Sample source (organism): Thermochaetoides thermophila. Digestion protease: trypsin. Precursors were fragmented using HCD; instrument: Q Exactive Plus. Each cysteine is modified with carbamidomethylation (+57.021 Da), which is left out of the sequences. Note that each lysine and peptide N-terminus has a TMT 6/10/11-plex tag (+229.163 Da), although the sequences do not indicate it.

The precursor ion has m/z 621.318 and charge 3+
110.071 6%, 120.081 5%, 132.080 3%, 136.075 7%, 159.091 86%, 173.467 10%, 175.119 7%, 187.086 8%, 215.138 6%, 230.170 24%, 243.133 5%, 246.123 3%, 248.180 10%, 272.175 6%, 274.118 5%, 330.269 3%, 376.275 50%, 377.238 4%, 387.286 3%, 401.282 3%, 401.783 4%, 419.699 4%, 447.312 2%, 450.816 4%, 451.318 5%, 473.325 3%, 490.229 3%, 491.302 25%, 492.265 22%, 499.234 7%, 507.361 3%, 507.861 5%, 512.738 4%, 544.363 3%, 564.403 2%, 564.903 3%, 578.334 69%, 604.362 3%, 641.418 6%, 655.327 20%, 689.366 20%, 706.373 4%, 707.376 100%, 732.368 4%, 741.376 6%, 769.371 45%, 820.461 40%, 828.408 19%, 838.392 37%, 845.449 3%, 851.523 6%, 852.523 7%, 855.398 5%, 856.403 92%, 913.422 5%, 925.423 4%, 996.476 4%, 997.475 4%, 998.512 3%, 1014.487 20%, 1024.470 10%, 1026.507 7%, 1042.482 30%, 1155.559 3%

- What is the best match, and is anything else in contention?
  FDYNSWIESDK
Match probability: 99%

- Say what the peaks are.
  * 376.275 = y1 +K
* 491.302 = y2 +D
* 578.334 = y3 +S
* 707.376 = y4 +E
* 820.461 = y5 +I
* 377.238 = b1 +F
* 492.265 = b2 +D
* 655.327 = b3 +Y
* 769.371 = b4 +N
* 856.403 = b5 +S
* 1042.482 = b6 +W
* 1155.559 = b7 +I
* 689.366 = y4-H2O
* 838.392 = b5-H2O
* 1024.470 = b6-H2O
* 741.376 = a4
* 828.408 = a5
* 1014.487 = a6
* 215.138 = int IE-CO
* 243.133 = int IE
* 246.123 = int SW-CO
* 274.118 = int SW
* 120.081 = imm(F)
* 136.075 = imm(Y)
* 159.091 = imm(W)
* 230.170 = intact tag

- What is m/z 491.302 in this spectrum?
  The ion at m/z 491.302 is y2, corresponding to the last 2 residues (DK), charge 1+.

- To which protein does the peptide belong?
  Uncharacterized protein (CTHT_0063550, G0SEF4, Chaetomium thermophilum), residues 284 to 294.